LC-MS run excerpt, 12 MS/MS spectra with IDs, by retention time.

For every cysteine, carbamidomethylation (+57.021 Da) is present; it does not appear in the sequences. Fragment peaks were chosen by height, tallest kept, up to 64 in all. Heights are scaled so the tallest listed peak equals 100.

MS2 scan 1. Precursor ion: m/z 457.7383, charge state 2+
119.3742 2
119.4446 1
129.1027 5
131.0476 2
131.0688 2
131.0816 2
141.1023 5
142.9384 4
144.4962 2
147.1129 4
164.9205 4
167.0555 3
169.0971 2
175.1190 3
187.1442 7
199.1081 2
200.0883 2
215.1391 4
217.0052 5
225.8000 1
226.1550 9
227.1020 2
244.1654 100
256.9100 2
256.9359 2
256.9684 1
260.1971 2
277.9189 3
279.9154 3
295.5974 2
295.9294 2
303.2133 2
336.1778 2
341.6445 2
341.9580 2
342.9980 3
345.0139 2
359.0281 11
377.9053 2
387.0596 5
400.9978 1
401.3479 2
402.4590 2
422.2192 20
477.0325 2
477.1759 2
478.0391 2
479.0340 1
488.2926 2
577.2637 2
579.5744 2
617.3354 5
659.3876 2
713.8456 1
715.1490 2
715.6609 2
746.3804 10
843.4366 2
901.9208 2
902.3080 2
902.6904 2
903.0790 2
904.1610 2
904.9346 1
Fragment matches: {"141.1023": "a_2", "169.0971": "b_2", "175.1190": "y_1", "422.2192": "y_6 2+", "488.2926": "y_3", "617.3354": "y_4", "746.3804": "y_5", "843.4366": "y_6"}
Assignment: APEEK[GG]AR, probability 99%
Mods: a diglycine remnant of ubiquitin on K5
Matched intensity: 17%
Residues whose order the peaks leave open: K5-A6

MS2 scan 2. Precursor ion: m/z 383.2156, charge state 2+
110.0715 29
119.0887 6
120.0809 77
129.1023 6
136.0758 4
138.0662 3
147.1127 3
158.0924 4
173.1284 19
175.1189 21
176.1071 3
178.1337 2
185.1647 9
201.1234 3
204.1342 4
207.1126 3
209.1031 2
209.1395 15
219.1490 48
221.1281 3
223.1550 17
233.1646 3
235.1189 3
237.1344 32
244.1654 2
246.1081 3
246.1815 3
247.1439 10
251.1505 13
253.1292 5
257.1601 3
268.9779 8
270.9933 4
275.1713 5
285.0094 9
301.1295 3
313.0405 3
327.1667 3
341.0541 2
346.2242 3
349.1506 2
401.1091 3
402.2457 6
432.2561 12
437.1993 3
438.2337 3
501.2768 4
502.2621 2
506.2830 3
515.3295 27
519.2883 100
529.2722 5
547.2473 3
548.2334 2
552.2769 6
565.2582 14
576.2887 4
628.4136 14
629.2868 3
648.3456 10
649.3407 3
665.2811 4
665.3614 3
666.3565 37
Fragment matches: {"120.0809": "imm(F)", "158.0924": "y_1-NH3", "173.1284": "internal TV-CO", "175.1189": "y_1", "201.1234": "internal TV", "219.1490": "a_2", "246.1081": "internal SGT", "247.1439": "b_2", "257.1601": "y_2-NH3", "432.2561": "y_4", "501.2768": "y_5-H2O", "502.2621": "y_5-NH3", "519.2883": "y_5", "648.3456": "y_6-H2O", "666.3565": "y_6"}
Assignment: VFSGTVR, probability 98%
Mods: none
Matched intensity: 53%
Residues whose order the peaks leave open: G4-V6

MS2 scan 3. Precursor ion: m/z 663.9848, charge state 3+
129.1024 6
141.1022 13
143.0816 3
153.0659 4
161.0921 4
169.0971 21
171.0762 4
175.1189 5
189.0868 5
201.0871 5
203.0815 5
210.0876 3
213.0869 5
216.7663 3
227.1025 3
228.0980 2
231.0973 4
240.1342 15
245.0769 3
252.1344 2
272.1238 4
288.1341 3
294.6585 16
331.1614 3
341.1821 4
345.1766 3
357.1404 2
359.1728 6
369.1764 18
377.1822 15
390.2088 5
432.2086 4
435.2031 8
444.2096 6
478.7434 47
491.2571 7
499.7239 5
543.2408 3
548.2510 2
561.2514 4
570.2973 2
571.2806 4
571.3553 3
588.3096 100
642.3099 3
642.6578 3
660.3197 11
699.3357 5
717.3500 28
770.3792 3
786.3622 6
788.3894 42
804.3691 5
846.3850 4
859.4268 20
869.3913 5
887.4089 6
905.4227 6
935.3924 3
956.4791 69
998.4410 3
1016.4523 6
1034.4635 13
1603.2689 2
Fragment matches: {"141.1022": "internal PA-CO", "143.0816": "internal AA", "161.0921": "a_2", "169.0971": "internal PA", "171.0762": "b_2-H2O", "175.1189": "y_1", "189.0868": "b_2", "201.0871": "internal AE", "213.0869": "internal TE-H2O", "227.1025": "internal EP", "231.0973": "internal TE", "240.1342": "internal PAA", "245.0769": "internal DE", "272.1238": "b_5-H2O 2+", "294.6585": "y_5 2+", "331.1614": "internal SKD", "345.1766": "internal VGST", "359.1728": "b_7 2+", "369.1764": "internal EPAA", "390.2088": "y_3", "432.2086": "b_4", "444.2096": "b_9-H2O 2+", "478.7434": "y_9 2+", "491.2571": "y_4", "543.2408": "b_5-H2O", "561.2514": "b_5", "570.2973": "y_5-H2O", "571.2806": "y_5-NH3", "588.3096": "y_5", "642.3099": "b_6-H2O", "660.3197": "b_6", "699.3357": "b_7-H2O", "770.3792": "y_7-H2O", "786.3622": "b_8-H2O", "788.3894": "y_7", "804.3691": "b_8", "859.4268": "y_8", "887.4089": "b_9-H2O", "905.4227": "b_9", "956.4791": "y_9", "1016.4523": "b_10-H2O", "1034.4635": "b_10"}
Assignment: TSKDEVGSTEPAAEPTSQR, probability 99%
Mods: none
Matched intensity: 82%
Residues whose order the peaks leave open: T1-S2, K3-D4, A13-E14, S17-Q18

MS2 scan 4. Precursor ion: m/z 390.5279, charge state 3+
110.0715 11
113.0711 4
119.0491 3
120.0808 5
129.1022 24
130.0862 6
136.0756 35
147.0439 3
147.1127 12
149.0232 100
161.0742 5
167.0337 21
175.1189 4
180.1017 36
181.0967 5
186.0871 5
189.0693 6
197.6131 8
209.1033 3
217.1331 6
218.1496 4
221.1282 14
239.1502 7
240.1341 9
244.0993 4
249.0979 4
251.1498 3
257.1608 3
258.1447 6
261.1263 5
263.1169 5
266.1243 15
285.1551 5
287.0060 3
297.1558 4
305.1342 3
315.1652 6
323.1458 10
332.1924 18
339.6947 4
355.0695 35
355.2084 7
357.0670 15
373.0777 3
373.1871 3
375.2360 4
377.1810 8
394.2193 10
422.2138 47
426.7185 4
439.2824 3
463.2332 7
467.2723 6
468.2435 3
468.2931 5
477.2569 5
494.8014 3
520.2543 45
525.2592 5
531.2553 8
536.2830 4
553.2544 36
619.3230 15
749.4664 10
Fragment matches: {"120.0808": "imm(F)", "129.1022": "y_1-H2O", "130.0862": "y_1-NH3", "147.1127": "y_1", "261.1263": "b_2", "536.2830": "y_3"}
Assignment: LM[Oxidation]PFEK[GG]M[Oxidation]K, probability 90%
Mods: oxidation on M2, a diglycine remnant of ubiquitin on K6 and oxidation on M7
Matched intensity: 8%
Residues whose order the peaks leave open: L1-M2, P3-E5, K6-M7

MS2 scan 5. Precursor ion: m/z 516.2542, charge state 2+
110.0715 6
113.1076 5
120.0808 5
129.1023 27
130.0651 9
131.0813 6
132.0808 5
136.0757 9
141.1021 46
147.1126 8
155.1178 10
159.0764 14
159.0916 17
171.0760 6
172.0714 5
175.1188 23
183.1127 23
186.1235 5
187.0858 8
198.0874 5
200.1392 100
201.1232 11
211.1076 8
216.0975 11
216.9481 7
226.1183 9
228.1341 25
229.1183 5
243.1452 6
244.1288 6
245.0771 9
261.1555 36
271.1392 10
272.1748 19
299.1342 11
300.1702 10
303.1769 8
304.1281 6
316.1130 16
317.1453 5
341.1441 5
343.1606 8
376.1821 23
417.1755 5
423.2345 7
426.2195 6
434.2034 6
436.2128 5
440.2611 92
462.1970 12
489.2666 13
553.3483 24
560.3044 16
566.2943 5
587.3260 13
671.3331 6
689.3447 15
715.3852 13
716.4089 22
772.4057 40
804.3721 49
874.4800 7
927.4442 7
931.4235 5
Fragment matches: {"129.1023": "y_1-H2O", "147.1126": "y_1", "200.1392": "a_2", "211.1076": "b_2-NH3", "228.1341": "b_2", "243.1452": "y_2-H2O", "244.1288": "y_2-NH3", "261.1555": "y_2", "316.1130": "internal DEA", "343.1606": "b_3", "376.1821": "y_3", "489.2666": "y_4", "560.3044": "y_5", "671.3331": "y_6-H2O", "689.3447": "y_6", "804.3721": "y_7"}
Assignment: NLDEAIDNK, probability 99%
Mods: none
Matched intensity: 38%
Residues whose order the peaks leave open: N1-L2
Apparently also in the isolation window: TGGTYIPPAR, charge 2, m/z 516.78; its peaks: b_2 159.0764, y_1 175.1188, b_3 216.0975, b_4 317.1453, y_4 440.2611, y_5 553.3483, y_6 716.4089, y_8 874.4800

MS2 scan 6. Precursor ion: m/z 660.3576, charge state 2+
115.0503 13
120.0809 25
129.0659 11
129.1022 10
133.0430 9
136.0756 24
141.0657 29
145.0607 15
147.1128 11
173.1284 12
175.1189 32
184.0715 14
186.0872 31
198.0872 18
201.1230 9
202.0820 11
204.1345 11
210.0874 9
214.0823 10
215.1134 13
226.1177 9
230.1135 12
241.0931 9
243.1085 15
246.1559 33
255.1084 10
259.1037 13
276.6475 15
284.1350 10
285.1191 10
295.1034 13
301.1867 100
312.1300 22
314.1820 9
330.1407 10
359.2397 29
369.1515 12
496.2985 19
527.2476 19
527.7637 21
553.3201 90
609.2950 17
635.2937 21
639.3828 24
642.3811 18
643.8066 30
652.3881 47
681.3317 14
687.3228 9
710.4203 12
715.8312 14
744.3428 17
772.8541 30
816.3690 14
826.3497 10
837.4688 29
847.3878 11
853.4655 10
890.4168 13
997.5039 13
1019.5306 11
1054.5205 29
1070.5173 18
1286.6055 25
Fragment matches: {"129.1022": "y_1-H2O", "147.1128": "y_1", "204.1345": "y_2", "301.1867": "y_3", "639.3828": "y_6", "681.3317": "b_5", "710.4203": "y_7", "1019.5306": "b_8"}
Assignment: [Gln->pyro-Glu]-QQQK[GG]APQIPGK, probability 90%
Mods: cyclisation to pyroglutamate on the N-terminus and a diglycine remnant of ubiquitin on K4
Matched intensity: 16%
Residues whose order the peaks leave open: Q1-K4, P6-I8

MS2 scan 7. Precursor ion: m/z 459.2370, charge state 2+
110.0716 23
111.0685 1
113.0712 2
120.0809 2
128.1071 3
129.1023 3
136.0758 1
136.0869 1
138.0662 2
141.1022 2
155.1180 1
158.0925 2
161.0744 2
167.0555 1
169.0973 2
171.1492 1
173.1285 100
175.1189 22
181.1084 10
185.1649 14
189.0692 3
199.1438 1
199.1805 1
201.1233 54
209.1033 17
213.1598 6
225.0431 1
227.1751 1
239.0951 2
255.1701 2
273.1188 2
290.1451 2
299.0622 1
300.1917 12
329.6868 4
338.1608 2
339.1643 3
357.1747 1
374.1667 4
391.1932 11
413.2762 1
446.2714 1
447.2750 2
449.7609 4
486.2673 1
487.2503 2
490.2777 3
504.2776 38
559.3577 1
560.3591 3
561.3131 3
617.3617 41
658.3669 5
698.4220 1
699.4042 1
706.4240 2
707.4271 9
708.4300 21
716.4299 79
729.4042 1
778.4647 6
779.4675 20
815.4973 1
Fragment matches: {"120.0809": "imm(F)", "158.0925": "y_1-NH3", "161.0744": "a_2", "175.1189": "y_1", "189.0692": "b_2", "329.6868": "y_6 2+", "490.2777": "y_4", "561.3131": "y_5", "658.3669": "y_6", "729.4042": "y_7"}
Assignment: GMAPAFAPR, probability 90%
Mods: none
Matched intensity: 8%
Residues whose order the peaks leave open: G1-M2, F6-P8
Apparently also in the isolation window: TVVILTDR, charge 2, m/z 458.78; its peaks: b_2 201.1233, y_2 290.1451, b_3 300.1917, y_3 391.1932, b_4 413.2762, y_4 504.2776, y_5 617.3617, y_6 716.4299, y_7 815.4973

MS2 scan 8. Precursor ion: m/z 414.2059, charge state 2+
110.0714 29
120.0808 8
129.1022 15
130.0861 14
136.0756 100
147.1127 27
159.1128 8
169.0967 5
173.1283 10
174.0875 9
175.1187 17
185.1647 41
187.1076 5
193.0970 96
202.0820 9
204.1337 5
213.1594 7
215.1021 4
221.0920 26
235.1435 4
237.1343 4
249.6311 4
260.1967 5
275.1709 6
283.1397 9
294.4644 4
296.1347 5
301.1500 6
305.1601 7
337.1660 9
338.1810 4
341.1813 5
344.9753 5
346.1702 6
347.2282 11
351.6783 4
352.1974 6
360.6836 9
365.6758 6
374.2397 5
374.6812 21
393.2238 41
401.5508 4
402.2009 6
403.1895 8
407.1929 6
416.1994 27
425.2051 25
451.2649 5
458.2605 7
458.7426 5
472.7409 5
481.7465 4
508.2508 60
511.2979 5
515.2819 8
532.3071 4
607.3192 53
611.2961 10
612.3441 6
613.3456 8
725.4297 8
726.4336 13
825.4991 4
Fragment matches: {"120.0808": "imm(F)", "136.0756": "imm(Y)", "175.1187": "y_1", "187.1076": "internal VD-CO", "193.0970": "a_2", "215.1021": "internal VD", "221.0920": "b_2", "305.1601": "y_2-NH3", "393.2238": "y_3", "508.2508": "y_4", "607.3192": "y_5"}
Assignment: GYVDAFR, probability 95%
Mods: none
Matched intensity: 46%
Residues whose order the peaks leave open: G1-Y2, A5-F6
Apparently also in the isolation window: LVNSVLTHVAGK, charge 3, m/z 413.25; its peaks: y_1 147.1127, y_2 204.1337, b_2 213.1594, y_3 275.1709, y_4 374.2397, y_5 511.2979, y_6 612.3441, y_7 725.4297

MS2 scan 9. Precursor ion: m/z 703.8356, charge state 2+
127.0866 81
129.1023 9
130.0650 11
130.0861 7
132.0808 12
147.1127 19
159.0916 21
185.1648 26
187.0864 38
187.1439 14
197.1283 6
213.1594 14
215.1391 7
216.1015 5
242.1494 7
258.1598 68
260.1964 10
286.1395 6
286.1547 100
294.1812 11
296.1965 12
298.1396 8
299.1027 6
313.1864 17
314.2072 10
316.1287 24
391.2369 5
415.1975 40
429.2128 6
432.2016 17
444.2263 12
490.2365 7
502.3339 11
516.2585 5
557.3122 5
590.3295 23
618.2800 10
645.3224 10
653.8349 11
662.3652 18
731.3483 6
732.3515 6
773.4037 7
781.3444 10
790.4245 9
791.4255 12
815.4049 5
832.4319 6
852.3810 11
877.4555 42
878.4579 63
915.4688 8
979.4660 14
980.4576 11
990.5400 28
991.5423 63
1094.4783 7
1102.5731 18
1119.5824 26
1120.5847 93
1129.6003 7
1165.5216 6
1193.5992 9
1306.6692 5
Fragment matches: {"159.0916": "imm(W)", "242.1494": "b_3", "313.1864": "b_4", "432.2016": "y_3", "618.2800": "y_4", "781.3444": "y_5", "852.3810": "y_6", "1094.4783": "y_8", "1165.5216": "y_9"}
Assignment: AAVANQAYWPCR, probability 90%
Mods: only the fixed ones
Matched intensity: 9%
Residues whose order the peaks leave open: A1-V3, N5-Q6, P10-R12
Apparently also in the isolation window: IVTIM[Oxidation]QNPAQFK, charge 2, m/z 703.38; its peaks: y_1 147.1127, b_2 213.1594, y_2 294.1812, b_3 314.2072, y_5 590.3295, y_7 832.4319, y_8 979.4660, y_10 1193.5992

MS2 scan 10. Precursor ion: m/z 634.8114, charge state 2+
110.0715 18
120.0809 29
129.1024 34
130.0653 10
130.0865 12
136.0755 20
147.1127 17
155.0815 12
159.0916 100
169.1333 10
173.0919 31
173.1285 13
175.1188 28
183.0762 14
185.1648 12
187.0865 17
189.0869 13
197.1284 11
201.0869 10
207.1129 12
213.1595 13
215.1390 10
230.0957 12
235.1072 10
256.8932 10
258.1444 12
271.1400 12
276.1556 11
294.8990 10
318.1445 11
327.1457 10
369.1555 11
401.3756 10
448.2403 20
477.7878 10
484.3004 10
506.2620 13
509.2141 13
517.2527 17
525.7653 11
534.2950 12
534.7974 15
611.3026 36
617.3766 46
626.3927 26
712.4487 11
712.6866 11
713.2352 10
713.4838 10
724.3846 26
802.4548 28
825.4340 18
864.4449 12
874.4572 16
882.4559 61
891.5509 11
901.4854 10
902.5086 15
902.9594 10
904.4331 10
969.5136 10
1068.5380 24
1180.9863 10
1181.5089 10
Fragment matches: {"129.1024": "y_1-H2O", "130.0865": "y_1-NH3", "136.0755": "imm(Y)", "147.1127": "y_1", "159.0916": "imm(W)", "173.0919": "a_2", "183.0762": "b_2-H2O", "197.1284": "internal TI-H2O", "201.0869": "b_2", "215.1390": "internal TI", "258.1444": "y_2-H2O", "276.1556": "y_2", "369.1555": "b_3-H2O", "448.2403": "y_4", "525.7653": "y_9-H2O 2+", "611.3026": "y_5", "724.3846": "y_6", "825.4340": "y_7", "864.4449": "y_8-H2O", "882.4559": "y_8", "1068.5380": "y_9"}
Assignment: EAWGTIYTAEK, probability 99%
Mods: none
Matched intensity: 45%
Residues whose order the peaks leave open: E1-A2, T8-A9

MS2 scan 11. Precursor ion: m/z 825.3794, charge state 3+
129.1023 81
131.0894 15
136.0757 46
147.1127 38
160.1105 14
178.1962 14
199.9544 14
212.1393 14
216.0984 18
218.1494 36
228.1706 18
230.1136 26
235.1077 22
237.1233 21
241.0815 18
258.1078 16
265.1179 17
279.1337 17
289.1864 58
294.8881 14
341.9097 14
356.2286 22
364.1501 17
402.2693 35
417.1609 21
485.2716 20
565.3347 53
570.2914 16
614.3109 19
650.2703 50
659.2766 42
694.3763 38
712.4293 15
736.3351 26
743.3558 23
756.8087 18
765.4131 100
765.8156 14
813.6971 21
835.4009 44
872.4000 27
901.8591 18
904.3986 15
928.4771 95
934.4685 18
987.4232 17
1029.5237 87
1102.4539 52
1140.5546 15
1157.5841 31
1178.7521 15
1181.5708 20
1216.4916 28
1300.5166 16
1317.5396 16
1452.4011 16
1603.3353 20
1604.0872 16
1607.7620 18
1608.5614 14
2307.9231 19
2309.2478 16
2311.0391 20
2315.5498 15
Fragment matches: {"129.1023": "y_1-H2O", "136.0757": "imm(Y)", "147.1127": "y_1", "216.0984": "internal NT", "218.1494": "y_2", "228.1706": "b_2", "230.1136": "internal TQ", "235.1077": "internal YA", "237.1233": "internal TY-CO", "258.1078": "internal QE", "265.1179": "internal TY", "289.1864": "y_3", "356.2286": "b_3", "364.1501": "internal YAE", "402.2693": "y_4", "485.2716": "b_4", "565.3347": "y_5", "570.2914": "y_10-H2O 2+", "614.3109": "b_5", "650.2703": "b_11-H2O 2+", "659.2766": "b_11 2+", "694.3763": "y_6", "743.3558": "b_6", "765.4131": "y_7", "872.4000": "b_7", "928.4771": "y_8", "987.4232": "b_8", "1029.5237": "y_9", "1102.4539": "b_9", "1140.5546": "y_10-NH3", "1157.5841": "y_10", "1216.4916": "b_10", "1300.5166": "b_11-NH3", "1317.5396": "b_11"}
Assignment: KVQEEEEDDNTQTYAEYLAAK, probability 99%
Mods: none
Matched intensity: 69%
Residues whose order the peaks leave open: K1-V2

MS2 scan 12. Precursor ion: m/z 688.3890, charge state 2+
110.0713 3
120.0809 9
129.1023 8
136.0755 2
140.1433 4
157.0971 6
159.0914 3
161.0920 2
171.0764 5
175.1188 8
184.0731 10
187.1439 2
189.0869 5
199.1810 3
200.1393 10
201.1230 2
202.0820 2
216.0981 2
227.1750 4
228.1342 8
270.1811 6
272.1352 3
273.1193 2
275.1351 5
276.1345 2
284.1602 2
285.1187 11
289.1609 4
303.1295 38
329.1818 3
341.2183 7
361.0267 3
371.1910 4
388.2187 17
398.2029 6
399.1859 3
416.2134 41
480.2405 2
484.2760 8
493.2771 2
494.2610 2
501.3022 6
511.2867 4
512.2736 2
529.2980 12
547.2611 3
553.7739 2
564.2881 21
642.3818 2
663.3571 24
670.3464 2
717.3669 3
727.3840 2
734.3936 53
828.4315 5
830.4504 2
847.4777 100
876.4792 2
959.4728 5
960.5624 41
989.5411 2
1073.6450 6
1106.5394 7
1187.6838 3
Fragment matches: {"120.0809": "imm(F)", "161.0920": "a_2", "171.0764": "b_2-H2O", "175.1188": "y_1", "189.0869": "b_2", "199.1810": "internal LI-CO", "200.1393": "internal NL-CO", "216.0981": "internal TN", "227.1750": "internal LI", "228.1342": "internal NL", "272.1352": "y_2-NH3", "275.1351": "a_3", "276.1345": "internal FQ", "285.1187": "b_3-H2O", "289.1609": "y_2", "303.1295": "b_3", "329.1818": "internal TNL", "341.2183": "internal NLI", "388.2187": "a_4", "398.2029": "b_4-H2O", "399.1859": "b_4-NH3", "416.2134": "b_4", "501.3022": "a_5", "511.2867": "b_5-H2O", "512.2736": "b_5-NH3", "529.2980": "b_5", "547.2611": "y_4-NH3", "564.2881": "y_4", "642.3818": "b_6", "663.3571": "y_5", "717.3669": "y_6-NH3", "734.3936": "y_6", "830.4504": "y_7-NH3", "847.4777": "y_7", "960.5624": "y_8", "1073.6450": "y_9", "1187.6838": "y_10"}
Assignment: STNLIIAVFQNR, probability 99%
Mods: none
Matched intensity: 83%
Residues whose order the peaks leave open: S1-T2, F9-Q10

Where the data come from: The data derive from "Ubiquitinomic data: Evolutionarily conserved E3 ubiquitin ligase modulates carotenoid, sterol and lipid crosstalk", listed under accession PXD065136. Sampled organism(s): Phaffia rhodozyma. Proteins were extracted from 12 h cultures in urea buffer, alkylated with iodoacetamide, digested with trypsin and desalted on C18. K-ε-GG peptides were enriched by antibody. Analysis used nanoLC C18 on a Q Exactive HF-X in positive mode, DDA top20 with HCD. Digestion enzyme: trypsin. Acquisition: HCD on Q Exactive HF-X.